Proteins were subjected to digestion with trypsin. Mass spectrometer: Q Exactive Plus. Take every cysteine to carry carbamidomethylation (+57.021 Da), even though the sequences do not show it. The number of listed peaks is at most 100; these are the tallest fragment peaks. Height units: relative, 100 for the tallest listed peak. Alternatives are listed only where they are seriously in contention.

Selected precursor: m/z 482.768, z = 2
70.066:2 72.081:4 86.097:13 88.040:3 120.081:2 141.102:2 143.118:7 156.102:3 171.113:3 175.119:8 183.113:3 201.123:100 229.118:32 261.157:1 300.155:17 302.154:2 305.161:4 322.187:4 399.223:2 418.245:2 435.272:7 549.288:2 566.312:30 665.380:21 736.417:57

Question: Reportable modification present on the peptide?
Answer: No modifications to list.

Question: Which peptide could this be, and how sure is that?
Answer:
1) DIAVMLFR (confidence 0.99)

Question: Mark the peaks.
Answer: 72.081: immonium V, 86.097: immonium L/I, 88.040: a1, 120.081: immonium F, 143.118: int(AV-CO), 171.113: int(AV), 175.119: y1, 201.123: a2, 229.118: b2, 261.157: int(LF), 300.155: b3, 302.154: int(AVM), 305.161: y2-NH3, 322.187: y2, 399.223: b4, 418.245: y3-NH3, 435.272: y3, 549.288: y4-NH3, 566.312: y4, 665.380: y5, 736.417: y6